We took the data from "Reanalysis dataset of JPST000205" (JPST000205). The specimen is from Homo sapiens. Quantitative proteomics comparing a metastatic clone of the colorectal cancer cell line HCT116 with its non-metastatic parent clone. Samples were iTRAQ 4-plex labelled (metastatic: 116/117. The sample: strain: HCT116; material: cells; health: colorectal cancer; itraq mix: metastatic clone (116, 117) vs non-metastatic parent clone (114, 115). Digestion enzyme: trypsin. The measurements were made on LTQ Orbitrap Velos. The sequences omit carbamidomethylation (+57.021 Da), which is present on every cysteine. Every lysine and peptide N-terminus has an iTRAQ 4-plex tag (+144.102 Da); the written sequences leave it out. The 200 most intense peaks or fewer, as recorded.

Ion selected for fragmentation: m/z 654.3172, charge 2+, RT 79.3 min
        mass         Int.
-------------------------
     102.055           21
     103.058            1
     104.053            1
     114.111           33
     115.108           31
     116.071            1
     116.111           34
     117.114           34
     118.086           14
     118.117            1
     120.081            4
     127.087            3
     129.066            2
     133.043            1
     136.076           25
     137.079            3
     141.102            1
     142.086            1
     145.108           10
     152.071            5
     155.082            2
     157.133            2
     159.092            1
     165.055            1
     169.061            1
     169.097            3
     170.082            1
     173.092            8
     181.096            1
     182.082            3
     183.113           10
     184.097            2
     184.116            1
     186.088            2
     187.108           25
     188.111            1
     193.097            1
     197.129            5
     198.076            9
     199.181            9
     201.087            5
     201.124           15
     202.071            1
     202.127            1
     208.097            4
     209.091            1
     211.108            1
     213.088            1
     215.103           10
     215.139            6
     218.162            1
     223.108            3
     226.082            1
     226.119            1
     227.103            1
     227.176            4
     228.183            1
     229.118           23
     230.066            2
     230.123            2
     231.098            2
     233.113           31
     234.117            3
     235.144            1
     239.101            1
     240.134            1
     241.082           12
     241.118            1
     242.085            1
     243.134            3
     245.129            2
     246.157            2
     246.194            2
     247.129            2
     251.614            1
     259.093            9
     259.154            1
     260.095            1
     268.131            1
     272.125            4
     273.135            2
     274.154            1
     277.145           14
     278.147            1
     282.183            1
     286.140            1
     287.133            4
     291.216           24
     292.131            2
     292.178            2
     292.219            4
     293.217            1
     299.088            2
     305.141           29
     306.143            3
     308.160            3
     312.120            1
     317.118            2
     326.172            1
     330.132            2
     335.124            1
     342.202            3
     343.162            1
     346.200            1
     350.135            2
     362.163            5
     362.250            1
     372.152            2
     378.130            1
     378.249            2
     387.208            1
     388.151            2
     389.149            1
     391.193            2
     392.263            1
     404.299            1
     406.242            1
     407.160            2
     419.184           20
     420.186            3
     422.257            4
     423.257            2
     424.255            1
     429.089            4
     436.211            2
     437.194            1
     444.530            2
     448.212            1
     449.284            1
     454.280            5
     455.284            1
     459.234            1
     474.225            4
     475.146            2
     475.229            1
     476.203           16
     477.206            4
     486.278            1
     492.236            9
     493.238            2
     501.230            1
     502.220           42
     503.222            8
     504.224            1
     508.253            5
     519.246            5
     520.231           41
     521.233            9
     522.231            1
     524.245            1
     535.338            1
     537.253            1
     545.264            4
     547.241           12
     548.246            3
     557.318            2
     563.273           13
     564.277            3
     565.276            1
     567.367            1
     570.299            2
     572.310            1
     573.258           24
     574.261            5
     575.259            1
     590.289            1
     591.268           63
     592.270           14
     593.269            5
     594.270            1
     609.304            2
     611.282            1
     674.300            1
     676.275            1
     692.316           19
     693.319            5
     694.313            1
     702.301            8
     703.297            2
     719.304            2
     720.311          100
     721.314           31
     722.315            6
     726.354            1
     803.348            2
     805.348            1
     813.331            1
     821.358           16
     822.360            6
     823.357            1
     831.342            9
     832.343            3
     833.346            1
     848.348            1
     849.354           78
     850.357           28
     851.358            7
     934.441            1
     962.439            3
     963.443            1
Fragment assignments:
mz,ion
118.086,y1
233.113,y2
346.200,y3
305.141,b1
362.163,b2
419.184,b3
520.231,b4
591.268,b5
720.311,b6
849.354,b7
962.439,b8
215.103,y2-H2O
502.220,b4-H2O
573.258,b5-H2O
702.301,b6-H2O
831.342,b7-H2O
277.145,a1
391.193,a3
492.236,a4
563.273,a5
692.316,a6
821.358,a7
934.441,a8
155.082,int TA-H2O
173.092,int TA
199.181,int IL-CO
201.087,int AE
201.124,int LD-CO
215.139,int EI-CO
227.176,int IL
229.118,int LD
231.098,int EE-CO
241.082,int EE-H2O
243.134,int EI
259.093,int EE
312.120,int AEE-H2O
330.132,int AEE
342.202,int ILD
102.055,immonium E
133.043,immonium C(cam)
114.111,reporter ion
115.108,reporter ion
116.111,reporter ion
117.114,reporter ion
103.058,immonium E isotope
118.117,reporter ion isotope
202.127,int LD-CO isotope
230.123,int LD isotope
234.117,y2 isotope
242.085,int EE-H2O isotope
260.095,int EE isotope
278.147,a1 isotope
306.143,b1 isotope
420.186,b3 isotope
493.238,a4 isotope
503.222,b4-H2O isotope
504.224,b4-H2O 2nd isotope
521.233,b4 isotope
564.277,a5 isotope
565.276,a5 2nd isotope
574.261,b5-H2O isotope
575.259,b5-H2O 2nd isotope
592.270,b5 isotope
593.269,b5 2nd isotope
594.270,b5 3rd isotope
693.319,a6 isotope
721.314,b6 isotope
722.315,b6 2nd isotope
822.360,a7 isotope
823.357,a7 2nd isotope
832.343,b7-H2O isotope
833.346,b7-H2O 2nd isotope
850.357,b7 isotope
851.358,b7 2nd isotope
963.443,b8 isotope
Rank 1: CGGTAEEILDV, 99%
Modifications: only the fixed ones; Elemental formula: C51[13C]3H90N13[15N]O21S; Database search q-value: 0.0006; From protein: Ceramide glucosyltransferase (UGCG, Q16739); Taxon: Homo sapiens; Precursor neutral mass: 1306.620 Da; Residues whose order the peaks leave open: none